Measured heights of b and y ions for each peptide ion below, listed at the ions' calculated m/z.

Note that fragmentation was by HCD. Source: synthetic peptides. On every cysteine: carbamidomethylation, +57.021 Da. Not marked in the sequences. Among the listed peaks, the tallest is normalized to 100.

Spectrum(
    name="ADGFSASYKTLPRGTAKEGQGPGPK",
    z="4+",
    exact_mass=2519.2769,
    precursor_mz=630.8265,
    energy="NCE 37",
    ms2=[
    (147.113, 41, "y1"),
    (187.071, 49, "b2"),
    (244.093, 33, "b3"),
    (244.166, 34, "y2"),
    (292.164, 16, "y6^2"),
    (301.187, 9, "y3"),
    (398.240, 29, "y4"),
    (455.261, 25, "y5"),
    (498.279, 6, "y15^3"),
    (574.660, 8, "y17^3"),
    (640.341, 28, "y7"),
    (658.025, 31, "y19^3"),
    (681.704, 23, "y20^3"),
    (690.373, 28, "y14^2"),
    (710.715, 43, "y21^3"),
    (746.915, 26, "y15^2"),
    (759.738, 9, "y22^3"),
    (769.384, 16, "y8"),
    (778.745, 14, "y23^3"),
    (797.439, 100, "y16^2"),
    (861.487, 40, "y17^2"),
    (897.479, 7, "y9"),
    (943.018, 20, "y18^2"),
    (986.534, 30, "y19^2"),
    (1022.053, 11, "y20^2"),
    (1065.569, 17, "y21^2"),
    (1126.585, 6, "y12")
]
)

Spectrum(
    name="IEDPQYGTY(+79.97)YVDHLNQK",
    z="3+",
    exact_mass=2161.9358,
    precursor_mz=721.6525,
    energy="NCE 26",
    ms2=[
    (147.113, 3, "y1"),
    (243.134, 28, "b2"),
    (275.171, 1, "y2"),
    (320.182, 1, "y5^2"),
    (358.161, 23, "b3"),
    (389.214, 4, "y3"),
    (502.298, 2, "y4"),
    (583.272, 1, "b5"),
    (639.357, 6, "y5"),
    (709.311, 27, "y11^2"),
    (746.336, 4, "b6"),
    (754.384, 4, "y6"),
    (790.843, 25, "y12^2"),
    (853.453, 3, "y7"),
    (854.872, 5, "y13^2"),
    (903.398, 100, "y14^2"),
    (904.405, 7, "b8"),
    (960.912, 57, "y15^2"),
    (1025.433, 10, "y16^2"),
    (1259.546, 1, "y9"),
    (1417.615, 8, "y11"),
    (1580.678, 3, "y12")
]
)

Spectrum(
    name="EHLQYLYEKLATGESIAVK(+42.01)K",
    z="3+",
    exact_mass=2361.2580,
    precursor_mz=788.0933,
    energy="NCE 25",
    ms2=[
    (147.113, 18, "y1"),
    (267.109, 60, "b2"),
    (317.218, 38, "y2"),
    (380.193, 33, "b3"),
    (416.287, 17, "y3"),
    (487.324, 21, "y4"),
    (508.251, 13, "b4"),
    (600.408, 5, "y5"),
    (643.888, 16, "y12^2"),
    (659.346, 31, "b10^2"),
    (671.315, 14, "b5"),
    (687.440, 18, "y6"),
    (694.864, 33, "b11^2"),
    (708.409, 6, "y13^2"),
    (745.388, 28, "b12^2"),
    (773.899, 7, "b13^2"),
    (784.399, 22, "b6"),
    (789.940, 29, "y14^2"),
    (816.483, 15, "y7"),
    (838.420, 7, "b14^2"),
    (846.483, 44, "y15^2"),
    (873.504, 62, "y8"),
    (881.936, 5, "b15^2"),
    (928.014, 43, "y16^2"),
    (938.478, 6, "b16^2"),
    (947.462, 15, "b7"),
    (973.997, 16, "b17^2"),
    (974.552, 80, "y9"),
    (992.044, 74, "y17^2"),
    (1023.531, 7, "b18^2"),
    (1045.589, 60, "y10"),
    (1048.586, 100, "y18^2"),
    (1076.505, 24, "b8"),
    (1108.583, 9, "b19^2"),
    (1117.115, 6, "y19^2"),
    (1158.673, 29, "y11")
]
)

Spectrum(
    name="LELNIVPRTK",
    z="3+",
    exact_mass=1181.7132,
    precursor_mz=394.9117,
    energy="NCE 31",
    ms2=[
    (147.113, 14, "y1"),
    (243.134, 20, "b2"),
    (251.161, 2, "y4^2"),
    (356.218, 6, "b3"),
    (414.259, 4, "y7^2"),
    (470.261, 16, "b4"),
    (470.801, 4, "y8^2"),
    (501.314, 100, "y4"),
    (583.345, 7, "b5"),
    (600.383, 30, "y5"),
    (713.467, 15, "y6"),
    (827.510, 12, "y7")
]
)

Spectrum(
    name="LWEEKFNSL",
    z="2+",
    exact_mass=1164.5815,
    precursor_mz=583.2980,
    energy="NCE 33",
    ms2=[
    (132.102, 35, "y1"),
    (219.134, 24, "y2"),
    (300.171, 75, "b2"),
    (608.340, 32, "y5"),
    (737.383, 34, "y6"),
    (833.419, 7, "b6"),
    (866.425, 100, "y7"),
    (1052.505, 28, "y8")
]
)